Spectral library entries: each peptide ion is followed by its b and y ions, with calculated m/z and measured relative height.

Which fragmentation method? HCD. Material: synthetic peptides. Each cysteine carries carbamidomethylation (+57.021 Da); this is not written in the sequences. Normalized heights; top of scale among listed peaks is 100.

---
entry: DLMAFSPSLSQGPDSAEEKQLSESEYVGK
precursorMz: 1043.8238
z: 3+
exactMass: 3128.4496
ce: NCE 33
ions:
  1952.908: 5  # y18
  1895.887: 5  # y17
  1683.807: 5  # y15
  1525.738: 5  # y13
  1396.695: 10  # y12
  1385.656: 5  # y26++
  1350.138: 8  # y25++
  1276.604: 19  # y24++
  1268.081: 7  # b24++
  1267.653: 12  # y11
  1234.577: 9  # b12
  1233.088: 52  # y23++
  1224.565: 13  # b23++
  1184.561: 7  # y22++
  1141.045: 6  # y21++
  1139.558: 12  # y10
  1084.503: 18  # y20++
  1011.499: 19  # y9
  976.958: 17  # y18++
  948.447: 6  # y17++
  898.415: 29  # y8
  811.383: 9  # y7
  682.341: 22  # y6
  665.296: 7  # b6
  595.309: 8  # y5
  578.264: 11  # b5
  570.283: 4  # y10++
  466.266: 28  # y4
  431.196: 56  # b4
  360.159: 96  # b3
  303.203: 22  # y3
  229.118: 100  # b2
  204.134: 33  # y2
  147.113: 10  # y1

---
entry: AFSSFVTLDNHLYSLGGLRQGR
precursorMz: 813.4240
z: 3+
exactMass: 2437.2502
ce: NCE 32
ions:
  1110.580: 41  # y20++
  1106.607: 6  # y10
  1067.064: 19  # y19++
  1023.548: 25  # y18++
  968.472: 6  # b9
  950.013: 71  # y17++
  900.479: 100  # y16++
  849.955: 28  # y15++
  793.413: 32  # y14++
  735.900: 58  # y13++
  678.878: 8  # y12++
  610.349: 5  # y11++
  306.145: 5  # b3
  219.113: 20  # b2
  175.119: 13  # y1

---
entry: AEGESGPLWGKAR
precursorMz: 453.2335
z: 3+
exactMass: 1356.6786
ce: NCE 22
ions:
  971.542: 1  # y9
  884.510: 1  # y8
  827.489: 1  # y7
  741.341: 1  # b8
  730.436: 1  # y6
  643.828: 7  # y12++
  628.257: 1  # b7
  617.352: 2  # y5
  579.307: 100  # y11++
  550.796: 4  # y10++
  531.205: 1  # b6
  486.275: 20  # y9++
  474.183: 1  # b5
  442.759: 8  # y8++
  431.272: 3  # y4
  414.248: 3  # y7++
  387.151: 1  # b4
  374.251: 1  # y3
  365.722: 1  # y6++
  309.180: 1  # y5++
  258.108: 2  # b3
  246.156: 1  # y2
  216.140: 1  # y4++
  201.087: 18  # b2
  175.119: 1  # y1

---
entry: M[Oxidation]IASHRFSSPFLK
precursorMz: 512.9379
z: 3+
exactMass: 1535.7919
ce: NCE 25
ions:
  825.451: 1  # y7
  695.385: 12  # y12++
  678.382: 1  # y6
  638.844: 100  # y11++
  603.325: 23  # y10++
  591.350: 1  # y5
  559.809: 4  # y9++
  517.248: 1  # b9++
  504.318: 1  # y4
  491.279: 3  # y8++
  473.732: 1  # b8++
  430.216: 1  # b7++
  419.196: 1  # b4
  356.682: 1  # b6++
  332.164: 5  # b3
  261.127: 9  # b2
  260.197: 3  # y2
  147.113: 7  # y1

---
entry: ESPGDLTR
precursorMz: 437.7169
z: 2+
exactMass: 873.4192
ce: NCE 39
ions:
  745.384: 1  # y7
  658.352: 31  # y6
  561.299: 100  # y5
  504.278: 20  # y4
  389.251: 44  # y3
  371.156: 1  # b4
  329.680: 30  # y6++
  314.135: 1  # b3
  276.167: 9  # y2
  217.082: 3  # b2
  175.119: 19  # y1

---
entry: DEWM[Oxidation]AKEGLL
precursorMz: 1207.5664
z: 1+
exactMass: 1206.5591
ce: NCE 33
ions:
  1092.539: 3  # y9
  1076.472: 10  # b9
  906.366: 31  # b7
  649.229: 38  # b5
  630.382: 39  # y6
  578.192: 79  # b4
  559.345: 65  # y5
  431.156: 100  # b3
  245.186: 3  # y2
  245.077: 19  # b2